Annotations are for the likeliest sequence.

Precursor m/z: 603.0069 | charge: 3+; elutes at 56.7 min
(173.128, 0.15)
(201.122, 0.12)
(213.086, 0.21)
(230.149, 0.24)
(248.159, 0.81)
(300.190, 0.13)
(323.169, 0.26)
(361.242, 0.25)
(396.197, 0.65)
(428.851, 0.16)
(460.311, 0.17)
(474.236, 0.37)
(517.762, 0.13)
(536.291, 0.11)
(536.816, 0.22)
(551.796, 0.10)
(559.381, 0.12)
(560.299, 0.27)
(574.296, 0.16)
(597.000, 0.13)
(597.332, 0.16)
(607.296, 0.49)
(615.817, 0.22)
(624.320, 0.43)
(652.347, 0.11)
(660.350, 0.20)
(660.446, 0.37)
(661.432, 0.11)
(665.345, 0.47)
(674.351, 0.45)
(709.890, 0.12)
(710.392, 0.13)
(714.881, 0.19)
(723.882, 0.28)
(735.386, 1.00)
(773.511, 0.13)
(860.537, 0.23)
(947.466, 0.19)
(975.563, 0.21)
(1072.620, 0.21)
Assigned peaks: 735.386: b7, 248.159: y2, 396.197: b4, 607.296: b6, 665.345: b13-18^2, 674.351: b13^2, 474.236: b9^2, 723.882: b14^2, 361.242: y3, 230.149: y2-18, 860.537: y8, 615.817: b12-18^2, 536.816: y10^2, 1072.620: y10, 975.563: y9, 213.086: internal PD, 714.881: b14-18^2, 947.466: b9, 460.311: y4, 597.332: precursor-17^3, 574.296: b11^2, 173.128: internal SI-28, 597.000: precursor-18^3, 300.190: internal TVV, 773.511: y7, 201.122: internal SI, 559.381: y5
Match: (pyro)-QAGRPNKPDSITVVITK (99%)
Mass error: -0.6 ppm
Intensity explained: 76%
Source protein: Tumor necrosis factor ligand superfamily member 15 (TNFSF15, O95150)
Position in protein: 167-183
Taxon: Homo sapiens
Neutral mass: 1805.999 Da
Residues whose order the peaks leave open: Q1-R4, P5-N6, T16-K17

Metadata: Sample origin: Homo sapiens. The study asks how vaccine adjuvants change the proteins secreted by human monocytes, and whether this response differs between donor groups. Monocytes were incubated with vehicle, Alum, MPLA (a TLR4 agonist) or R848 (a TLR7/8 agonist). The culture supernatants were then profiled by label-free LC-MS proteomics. Recorded for this sample: material: monocyte culture supernatant (secretome); method: SDS-PAGE in-gel digest, nanoLC-MS/MS Q Exactive HCD, label-free. enzyme=trypsin. The experiment used HCD for fragmentation.